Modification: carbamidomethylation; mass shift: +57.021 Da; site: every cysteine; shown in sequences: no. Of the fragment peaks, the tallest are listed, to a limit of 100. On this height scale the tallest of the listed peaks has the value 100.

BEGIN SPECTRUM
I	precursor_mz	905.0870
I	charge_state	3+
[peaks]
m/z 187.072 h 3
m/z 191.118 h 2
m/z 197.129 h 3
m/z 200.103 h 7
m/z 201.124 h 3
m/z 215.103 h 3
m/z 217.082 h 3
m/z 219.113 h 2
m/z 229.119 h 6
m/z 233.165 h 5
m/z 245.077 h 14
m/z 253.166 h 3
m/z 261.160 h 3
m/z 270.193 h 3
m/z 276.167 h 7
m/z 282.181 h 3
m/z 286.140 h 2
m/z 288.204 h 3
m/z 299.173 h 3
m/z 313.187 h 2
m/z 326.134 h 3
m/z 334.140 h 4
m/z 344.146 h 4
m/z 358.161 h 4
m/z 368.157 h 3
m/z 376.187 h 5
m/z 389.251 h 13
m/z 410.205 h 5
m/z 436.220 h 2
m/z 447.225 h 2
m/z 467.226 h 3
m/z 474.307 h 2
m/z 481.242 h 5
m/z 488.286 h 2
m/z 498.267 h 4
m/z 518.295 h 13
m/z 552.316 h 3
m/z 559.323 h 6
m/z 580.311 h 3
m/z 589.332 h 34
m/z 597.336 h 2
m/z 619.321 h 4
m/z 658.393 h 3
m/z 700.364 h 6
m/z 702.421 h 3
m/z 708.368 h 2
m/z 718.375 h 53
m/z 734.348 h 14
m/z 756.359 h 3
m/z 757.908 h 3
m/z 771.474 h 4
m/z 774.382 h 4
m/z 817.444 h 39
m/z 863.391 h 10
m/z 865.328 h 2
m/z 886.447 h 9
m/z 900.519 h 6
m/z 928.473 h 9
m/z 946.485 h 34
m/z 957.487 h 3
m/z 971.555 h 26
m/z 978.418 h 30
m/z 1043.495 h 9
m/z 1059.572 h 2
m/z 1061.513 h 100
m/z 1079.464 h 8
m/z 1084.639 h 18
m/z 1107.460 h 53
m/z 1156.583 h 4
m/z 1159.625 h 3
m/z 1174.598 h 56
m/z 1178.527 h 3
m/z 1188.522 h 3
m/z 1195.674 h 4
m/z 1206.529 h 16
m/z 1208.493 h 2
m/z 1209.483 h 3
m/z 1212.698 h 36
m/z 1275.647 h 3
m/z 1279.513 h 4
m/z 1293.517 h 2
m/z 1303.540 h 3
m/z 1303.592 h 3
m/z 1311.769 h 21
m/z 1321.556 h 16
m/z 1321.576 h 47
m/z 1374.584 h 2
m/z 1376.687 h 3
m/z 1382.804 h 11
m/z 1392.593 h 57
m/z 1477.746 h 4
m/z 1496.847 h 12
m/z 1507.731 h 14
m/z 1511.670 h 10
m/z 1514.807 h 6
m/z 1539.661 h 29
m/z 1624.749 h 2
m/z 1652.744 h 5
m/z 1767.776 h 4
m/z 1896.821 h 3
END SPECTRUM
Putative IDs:
- LREGYDEDEVDAFLDEVEAELTR [99%]
PTMs: none
Elemental formula: C116H177N29O46
Monoisotopic mass: 2712.2402 Da
Precursor mass error: -0.4 ppm
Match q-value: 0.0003
Source protein: Cell wall synthesis protein Wag31 (SRIMR7_30660, A0ABY3ZAR3)
Protein positions: 18-40
Order not fixed by the main ion series: L1-R2, E3-Y5, T22-R23
Assigned peaks: [(187.072, "int. EG"), (191.118, "b3-H2O++"), (201.124, "int. EV-CO"), (215.103, "int. VD"), (217.082, "int. DE-CO"), (219.113, "int. AF"), (229.119, "int. EV"), (233.165, "int. FL-CO"), (245.077, "int. DE"), (253.166, "b2-NH3+"), (261.160, "int. FL"), (270.193, "b2+"), (276.167, "y2+"), (286.140, "int. VDA"), (326.134, "int. DEV-H2O"), (334.140, "int. DAF"), (344.146, "int. DEV"), (358.161, "int. LDE"), (376.187, "int. FLD"), (389.251, "y3+"), (447.225, "int. DAFL"), (518.295, "y4+"), (589.332, "y5+"), (619.321, "b5+"), (700.364, "y6-H2O+"), (718.375, "y6+"), (734.348, "b6+"), (817.444, "y7+"), (863.391, "b7+"), (928.473, "y8-H2O+"), (946.485, "y8+"), (978.418, "b8+"), (1043.495, "y9-H2O+"), (1061.513, "y9+"), (1079.464, "a9+"), (1107.460, "b9+"), (1156.583, "y10-H2O+"), (1174.598, "y10+"), (1178.527, "a10+"), (1188.522, "b10-H2O+"), (1206.529, "b10+"), (1303.540, "b11-H2O+"), (1321.556, "b11+"), (1374.584, "b12-H2O+"), (1392.593, "b12+"), (1507.731, "y13+"), (1511.670, "a13+"), (1539.661, "b13+"), (1624.749, "a14+"), (1652.744, "b14+"), (1767.776, "b15+"), (1896.821, "b16+")]

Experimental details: Sample: Streptomyces rimosus subsp. rimosus. Recorded for this sample: material: cells. The protease here was trypsin. Spectrometer: Q Exactive HF. Note that fragments of known charge are reported as if singly charged.